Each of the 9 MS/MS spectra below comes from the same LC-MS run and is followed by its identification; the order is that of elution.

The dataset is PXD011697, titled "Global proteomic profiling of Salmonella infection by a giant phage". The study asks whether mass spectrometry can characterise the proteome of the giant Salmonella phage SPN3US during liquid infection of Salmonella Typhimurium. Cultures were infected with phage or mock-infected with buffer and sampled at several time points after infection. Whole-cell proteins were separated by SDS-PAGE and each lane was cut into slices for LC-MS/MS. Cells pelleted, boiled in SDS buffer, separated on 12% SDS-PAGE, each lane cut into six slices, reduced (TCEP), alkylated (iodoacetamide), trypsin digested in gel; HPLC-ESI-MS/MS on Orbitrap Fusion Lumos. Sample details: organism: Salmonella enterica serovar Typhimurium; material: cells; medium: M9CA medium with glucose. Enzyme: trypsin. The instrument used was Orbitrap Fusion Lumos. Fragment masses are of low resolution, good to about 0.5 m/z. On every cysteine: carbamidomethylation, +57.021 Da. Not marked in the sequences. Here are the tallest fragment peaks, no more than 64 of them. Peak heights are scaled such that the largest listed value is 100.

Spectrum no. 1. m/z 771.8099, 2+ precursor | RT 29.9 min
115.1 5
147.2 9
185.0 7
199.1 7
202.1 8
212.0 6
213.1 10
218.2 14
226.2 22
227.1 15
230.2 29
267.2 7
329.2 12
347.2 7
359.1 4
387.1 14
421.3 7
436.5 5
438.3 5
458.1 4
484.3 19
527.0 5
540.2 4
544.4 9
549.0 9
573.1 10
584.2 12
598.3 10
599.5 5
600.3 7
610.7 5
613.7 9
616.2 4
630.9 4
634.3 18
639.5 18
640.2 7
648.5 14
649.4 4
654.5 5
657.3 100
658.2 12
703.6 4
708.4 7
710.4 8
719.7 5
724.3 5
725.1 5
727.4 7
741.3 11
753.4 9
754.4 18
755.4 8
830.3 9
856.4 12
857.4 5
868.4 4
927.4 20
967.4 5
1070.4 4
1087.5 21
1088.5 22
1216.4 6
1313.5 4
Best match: DNPECADQEHEAK
ID confidence: 99%
Monoisotopic mass: 1541.6053 Da; Precursor neutral mass: 1541.605 Da
Fragment matches: 147.2 (y1), 202.1 (a2), 212.0 (b2-H2O), 213.1 (b2-NH3), 218.2 (y2), 230.2 (b2), 329.2 (y3-H2O), 347.2 (y3), 438.3 (b4-H2O), 484.3 (y4), 544.4 (y9^2+), 598.3 (b5-H2O), 616.2 (b5), 648.5 (y11-H2O^2+), 657.3 (y11^2+), 724.3 (y6-NH3), 741.3 (y6), 856.4 (y7), 857.4 (y7 13C), 927.4 (y8), 1070.4 (y9-NH3), 1087.5 (y9), 1216.4 (y10), 1313.5 (y11)

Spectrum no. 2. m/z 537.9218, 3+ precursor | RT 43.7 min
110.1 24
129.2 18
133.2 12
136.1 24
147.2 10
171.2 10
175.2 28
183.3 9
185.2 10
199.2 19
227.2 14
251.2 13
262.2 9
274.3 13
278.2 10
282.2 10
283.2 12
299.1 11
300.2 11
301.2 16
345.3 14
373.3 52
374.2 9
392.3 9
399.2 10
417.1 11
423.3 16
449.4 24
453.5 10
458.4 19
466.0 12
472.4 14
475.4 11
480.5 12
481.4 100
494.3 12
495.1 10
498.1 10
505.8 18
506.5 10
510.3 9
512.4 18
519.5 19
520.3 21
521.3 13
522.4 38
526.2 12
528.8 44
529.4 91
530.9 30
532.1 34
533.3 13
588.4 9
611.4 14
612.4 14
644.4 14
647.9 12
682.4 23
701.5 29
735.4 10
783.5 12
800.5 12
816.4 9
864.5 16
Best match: LHGDVCNDGDGVVVR
ID confidence: 99%
Monoisotopic mass: 1610.7471 Da; Precursor neutral mass: 1610.744 Da
Fragment matches: 110.1 (H immonium), 175.2 (y1), 251.2 (b2), 274.3 (y2), 373.3 (y3), 374.2 (y3 13C), 423.3 (b4), 466.0 (y9^2+), 472.4 (y4), 522.4 (b5), 529.4 (y5), 532.1 (prec-H2O^3+), 644.4 (y6), 682.4 (b6), 701.5 (y7), 816.4 (y8)

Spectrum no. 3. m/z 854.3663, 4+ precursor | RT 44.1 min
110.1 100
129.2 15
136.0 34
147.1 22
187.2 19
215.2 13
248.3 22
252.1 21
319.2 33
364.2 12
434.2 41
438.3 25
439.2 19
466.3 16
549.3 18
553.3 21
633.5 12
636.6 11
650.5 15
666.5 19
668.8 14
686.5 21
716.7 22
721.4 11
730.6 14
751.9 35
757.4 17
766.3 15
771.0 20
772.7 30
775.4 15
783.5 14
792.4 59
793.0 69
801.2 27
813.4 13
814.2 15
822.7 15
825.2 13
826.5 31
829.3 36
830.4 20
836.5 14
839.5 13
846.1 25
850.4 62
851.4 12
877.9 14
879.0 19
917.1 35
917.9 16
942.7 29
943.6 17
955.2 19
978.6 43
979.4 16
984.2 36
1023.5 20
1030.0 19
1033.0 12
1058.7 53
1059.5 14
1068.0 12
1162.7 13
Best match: LTNHSLYLYGHCAEGDCREDEHAHDDATK
ID confidence: 99%
Monoisotopic mass: 3413.4426 Da; Precursor neutral mass: 3413.436 Da
Fragment matches: 110.1 (H immonium), 129.2 (y1-H2O), 136.0 (Y immonium), 147.1 (y1), 187.2 (a2), 215.2 (b2), 248.3 (y2), 319.2 (y3), 434.2 (y4), 438.3 (a4), 466.3 (b4), 549.3 (y5), 553.3 (b5), 650.5 (b11^2+), 666.5 (b6), 686.5 (y6), 730.6 (b12^2+), 751.9 (y19^3+), 757.4 (y7), 771.0 (y20^3+), 825.2 (y21^3+), 829.3 (b7), 942.7 (b8 or y16^2+), 978.6 (y17^2+), 1023.5 (y9), 1033.0 (b26^3+), 1058.7 (y18^2+), 1162.7 (b10)

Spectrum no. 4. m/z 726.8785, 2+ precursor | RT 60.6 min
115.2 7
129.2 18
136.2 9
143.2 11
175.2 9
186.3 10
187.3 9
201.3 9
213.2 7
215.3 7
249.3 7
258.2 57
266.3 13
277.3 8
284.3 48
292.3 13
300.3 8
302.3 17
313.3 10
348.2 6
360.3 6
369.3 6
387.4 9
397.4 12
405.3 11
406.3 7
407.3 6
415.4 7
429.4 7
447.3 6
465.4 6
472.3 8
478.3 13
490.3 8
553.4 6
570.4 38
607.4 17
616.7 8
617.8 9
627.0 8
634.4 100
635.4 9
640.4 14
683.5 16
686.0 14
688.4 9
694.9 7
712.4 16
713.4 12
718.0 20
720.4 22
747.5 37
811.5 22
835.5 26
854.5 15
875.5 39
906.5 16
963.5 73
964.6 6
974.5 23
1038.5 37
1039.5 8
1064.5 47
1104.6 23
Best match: LSTLYQLPSM(ox)QR
ID confidence: 99%
Monoisotopic mass: 1451.7443 Da; Precursor neutral mass: 1451.742 Da
Fragment matches: 136.2 (Y immonium), 175.2 (y1), 201.3 (b2), 284.3 (b3-H2O), 302.3 (b3), 387.4 (a4), 397.4 (b4-H2O), 415.4 (b4), 429.4 (y7-H2O^2+), 627.0 (y10^2+), 634.4 (y5), 635.4 (y5 13C), 688.4 (b6-H2O), 718.0 (prec-H2O^2+), 747.5 (y6), 875.5 (y7), 1038.5 (y8), 1039.5 (y8 13C)

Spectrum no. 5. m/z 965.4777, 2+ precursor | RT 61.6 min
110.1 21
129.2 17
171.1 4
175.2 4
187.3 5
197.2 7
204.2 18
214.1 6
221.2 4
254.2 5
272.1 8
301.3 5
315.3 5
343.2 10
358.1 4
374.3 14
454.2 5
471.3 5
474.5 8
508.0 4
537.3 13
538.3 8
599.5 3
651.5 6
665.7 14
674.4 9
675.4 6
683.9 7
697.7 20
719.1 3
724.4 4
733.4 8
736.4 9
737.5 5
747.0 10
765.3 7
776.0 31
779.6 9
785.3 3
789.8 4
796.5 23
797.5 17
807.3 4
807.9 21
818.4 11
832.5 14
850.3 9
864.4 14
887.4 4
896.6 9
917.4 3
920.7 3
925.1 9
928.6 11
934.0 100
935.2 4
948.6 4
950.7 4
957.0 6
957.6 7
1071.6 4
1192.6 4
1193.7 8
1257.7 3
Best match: GREPQLDAM(ox)LEHYGIKG
ID confidence: 99%
Monoisotopic mass: 1928.9414 Da; Precursor neutral mass: 1928.941 Da
Fragment matches: 110.1 (H immonium), 197.2 (b2-NH3), 204.2 (y2), 214.1 (b2), 315.3 (a3), 343.2 (b3), 374.3 (y4), 537.3 (y5), 674.4 (y6), 796.5 (b7)

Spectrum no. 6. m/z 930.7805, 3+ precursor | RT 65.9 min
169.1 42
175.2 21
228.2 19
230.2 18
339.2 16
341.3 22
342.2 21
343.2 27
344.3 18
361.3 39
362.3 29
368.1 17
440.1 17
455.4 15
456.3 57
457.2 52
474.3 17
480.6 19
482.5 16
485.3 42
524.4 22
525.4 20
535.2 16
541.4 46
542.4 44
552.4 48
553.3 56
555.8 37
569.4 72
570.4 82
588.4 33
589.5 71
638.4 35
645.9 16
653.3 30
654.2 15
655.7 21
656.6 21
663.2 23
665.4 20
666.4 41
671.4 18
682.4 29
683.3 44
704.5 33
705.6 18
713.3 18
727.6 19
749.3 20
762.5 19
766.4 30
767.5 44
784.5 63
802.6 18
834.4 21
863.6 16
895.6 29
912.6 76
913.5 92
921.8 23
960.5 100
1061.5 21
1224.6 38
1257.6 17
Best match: LVQNHLEEM(ox)M(ox)PVIYTPTVGAACER
ID confidence: 99%
Monoisotopic mass: 2789.3187 Da; Precursor neutral mass: 2789.320 Da
Fragment matches: 175.2 (y1), 341.3 (b3), 455.4 (b4), 482.5 (b8^2+), 535.2 (y4), 555.8 (b9^2+), 663.2 (y6), 727.6 (b12^2+), 762.5 (y7), 767.5 (y14^2+), 834.4 (b7), 863.6 (y8), 960.5 (y9), 1061.5 (y10), 1224.6 (y11), 1257.6 (b10)

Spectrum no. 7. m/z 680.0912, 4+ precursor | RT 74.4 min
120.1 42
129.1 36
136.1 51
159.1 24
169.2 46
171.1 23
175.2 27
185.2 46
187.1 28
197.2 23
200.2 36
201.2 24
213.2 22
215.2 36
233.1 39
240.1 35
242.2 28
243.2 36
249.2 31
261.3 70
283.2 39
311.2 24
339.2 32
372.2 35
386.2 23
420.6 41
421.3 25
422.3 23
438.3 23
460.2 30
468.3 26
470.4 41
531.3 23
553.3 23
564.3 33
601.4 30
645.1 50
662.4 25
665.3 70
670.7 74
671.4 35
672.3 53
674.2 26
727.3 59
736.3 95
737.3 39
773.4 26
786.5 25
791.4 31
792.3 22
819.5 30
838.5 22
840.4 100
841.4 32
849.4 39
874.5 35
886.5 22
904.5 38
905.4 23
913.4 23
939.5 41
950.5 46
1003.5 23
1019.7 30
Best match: FHANEAGIVAQAGYPAAVTIATNM(ox)AGR
ID confidence: 90%
Monoisotopic mass: 2716.3391 Da; Precursor neutral mass: 2716.336 Da
Fragment matches: 120.1 (F immonium), 136.1 (Y immonium), 175.2 (y1), 564.3 (y5), 645.1 (y13^2+), 665.3 (y6), 727.3 (b7), 736.3 (y7), 737.3 (y7 13C), 840.4 (b8), 841.4 (b8 13C), 849.4 (y8), 939.5 (b9 or y19^2+), 950.5 (y9)

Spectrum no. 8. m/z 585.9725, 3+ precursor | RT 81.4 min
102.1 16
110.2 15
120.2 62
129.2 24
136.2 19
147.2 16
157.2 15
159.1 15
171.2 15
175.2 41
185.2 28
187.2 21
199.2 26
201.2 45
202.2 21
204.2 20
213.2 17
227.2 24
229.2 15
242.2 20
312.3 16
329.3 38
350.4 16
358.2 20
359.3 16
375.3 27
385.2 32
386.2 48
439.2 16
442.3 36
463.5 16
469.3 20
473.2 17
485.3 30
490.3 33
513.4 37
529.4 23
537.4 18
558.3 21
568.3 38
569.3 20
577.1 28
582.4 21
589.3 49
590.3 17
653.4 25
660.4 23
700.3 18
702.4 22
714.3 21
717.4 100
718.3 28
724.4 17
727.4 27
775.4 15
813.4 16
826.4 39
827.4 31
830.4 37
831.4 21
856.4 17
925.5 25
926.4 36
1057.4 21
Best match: DPQQLAASDLGFALGPR
ID confidence: 99%
Monoisotopic mass: 1754.8951 Da; Precursor neutral mass: 1754.896 Da
Fragment matches: 120.2 (F immonium), 157.2 (y1-H2O), 175.2 (y1), 185.2 (a2), 329.3 (y3), 442.3 (y4), 469.3 (b4), 473.2 (y9^2+), 513.4 (y5), 582.4 (b5), 653.4 (b6), 660.4 (y6), 714.3 (b14^2+), 717.4 (y7), 718.3 (y7 13C), 724.4 (b7), 830.4 (y8), 831.4 (y8 13C), 926.4 (b9)

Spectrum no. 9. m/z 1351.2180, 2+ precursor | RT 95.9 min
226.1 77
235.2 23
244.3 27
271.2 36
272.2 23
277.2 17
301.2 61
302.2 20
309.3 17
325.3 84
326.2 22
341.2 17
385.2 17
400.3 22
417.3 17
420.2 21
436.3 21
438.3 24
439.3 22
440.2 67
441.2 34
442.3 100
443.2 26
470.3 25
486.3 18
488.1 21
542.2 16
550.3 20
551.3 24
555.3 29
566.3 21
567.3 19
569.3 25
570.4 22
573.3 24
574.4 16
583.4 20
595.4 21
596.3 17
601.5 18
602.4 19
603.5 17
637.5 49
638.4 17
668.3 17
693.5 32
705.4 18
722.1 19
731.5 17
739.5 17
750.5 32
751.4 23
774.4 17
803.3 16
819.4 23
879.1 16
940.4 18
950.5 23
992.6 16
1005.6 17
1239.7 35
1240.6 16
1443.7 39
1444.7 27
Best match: AAQPQVDEGLSYPLLQQLLAQHPGK
ID confidence: 90%
Monoisotopic mass: 2700.4235 Da; Precursor neutral mass: 2700.421 Da
Fragment matches: 271.2 (b3), 301.2 (y3), 420.2 (y4-H2O), 438.3 (y4), 566.3 (y5), 595.4 (b6), 637.5 (y6), 638.4 (y6 13C), 722.1 (y13^2+), 750.5 (y7), 992.6 (b10-NH3)